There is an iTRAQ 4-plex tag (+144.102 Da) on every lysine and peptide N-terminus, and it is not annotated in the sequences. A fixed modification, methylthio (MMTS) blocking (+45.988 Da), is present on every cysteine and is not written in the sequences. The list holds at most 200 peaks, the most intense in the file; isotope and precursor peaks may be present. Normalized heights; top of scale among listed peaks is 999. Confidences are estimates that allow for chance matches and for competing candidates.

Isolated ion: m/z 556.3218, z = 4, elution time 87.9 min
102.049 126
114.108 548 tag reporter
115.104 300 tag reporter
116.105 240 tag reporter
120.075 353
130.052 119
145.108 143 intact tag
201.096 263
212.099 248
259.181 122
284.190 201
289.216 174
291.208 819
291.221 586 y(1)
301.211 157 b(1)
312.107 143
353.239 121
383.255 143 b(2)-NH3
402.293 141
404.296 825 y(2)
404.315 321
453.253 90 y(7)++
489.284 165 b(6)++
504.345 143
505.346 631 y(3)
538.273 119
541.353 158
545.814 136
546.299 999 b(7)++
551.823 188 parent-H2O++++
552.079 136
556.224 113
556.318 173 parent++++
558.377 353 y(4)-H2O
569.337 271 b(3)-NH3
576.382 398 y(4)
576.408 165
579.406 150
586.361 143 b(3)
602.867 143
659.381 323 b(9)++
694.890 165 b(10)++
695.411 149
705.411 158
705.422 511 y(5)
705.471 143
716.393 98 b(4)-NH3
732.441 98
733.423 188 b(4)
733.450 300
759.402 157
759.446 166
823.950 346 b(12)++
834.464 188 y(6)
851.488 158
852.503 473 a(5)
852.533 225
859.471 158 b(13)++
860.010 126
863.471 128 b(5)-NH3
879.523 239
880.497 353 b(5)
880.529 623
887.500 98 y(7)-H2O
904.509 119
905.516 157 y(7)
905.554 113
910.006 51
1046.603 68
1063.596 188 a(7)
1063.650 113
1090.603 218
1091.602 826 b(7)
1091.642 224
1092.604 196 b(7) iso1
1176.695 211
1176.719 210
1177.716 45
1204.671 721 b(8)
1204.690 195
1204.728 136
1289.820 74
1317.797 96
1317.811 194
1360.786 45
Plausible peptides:
1) RVWFFPNILAEEATLK (very strong)
PTMs: only the fixed ones; Elemental formula: C101[13C]6H164N24[15N]2O25; Precursor error: +3.5 ppm; Matched intensity: 56%; Neutral mass: 2221.258 Da; Order not shown by the fragments: V2-W3

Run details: Organism: Arabidopsis thaliana. Conditions of this sample: material: root; fraction: SCX fraction 48. The proteins were cleaved with trypsin. MS/MS acquired on TripleTOF 5600.